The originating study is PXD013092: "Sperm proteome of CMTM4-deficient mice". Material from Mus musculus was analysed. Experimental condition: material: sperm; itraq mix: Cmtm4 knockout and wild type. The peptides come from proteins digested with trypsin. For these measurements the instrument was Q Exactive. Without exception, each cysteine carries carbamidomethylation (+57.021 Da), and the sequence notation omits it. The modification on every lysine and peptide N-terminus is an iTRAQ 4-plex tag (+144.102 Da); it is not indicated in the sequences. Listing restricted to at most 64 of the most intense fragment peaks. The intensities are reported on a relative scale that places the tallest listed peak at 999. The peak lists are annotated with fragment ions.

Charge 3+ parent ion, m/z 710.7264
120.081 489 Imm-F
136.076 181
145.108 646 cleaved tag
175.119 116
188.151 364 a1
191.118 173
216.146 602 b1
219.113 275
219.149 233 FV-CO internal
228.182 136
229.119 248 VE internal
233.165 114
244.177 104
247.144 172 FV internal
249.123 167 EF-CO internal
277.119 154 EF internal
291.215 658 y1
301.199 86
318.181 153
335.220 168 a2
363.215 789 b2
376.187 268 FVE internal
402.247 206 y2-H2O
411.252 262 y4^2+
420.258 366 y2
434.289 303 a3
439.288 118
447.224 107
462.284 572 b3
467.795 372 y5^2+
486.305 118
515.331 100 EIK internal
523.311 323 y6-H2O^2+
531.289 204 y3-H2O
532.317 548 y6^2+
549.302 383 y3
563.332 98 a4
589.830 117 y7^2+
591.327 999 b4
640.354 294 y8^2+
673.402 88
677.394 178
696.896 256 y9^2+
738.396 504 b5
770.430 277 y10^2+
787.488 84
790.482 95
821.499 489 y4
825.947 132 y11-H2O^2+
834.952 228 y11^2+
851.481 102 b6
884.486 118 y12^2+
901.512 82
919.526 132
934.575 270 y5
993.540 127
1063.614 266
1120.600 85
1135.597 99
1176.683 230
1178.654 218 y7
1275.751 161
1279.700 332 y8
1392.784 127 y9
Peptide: AFVEFLTDEIKEEK
Conf.: 0.99
Monoisotopic mass: 2129.1622 Da | Precursor error: -2.2 ppm | Bonds covered: 13 of 13 | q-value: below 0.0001 | Neutral mass: 2129.157 Da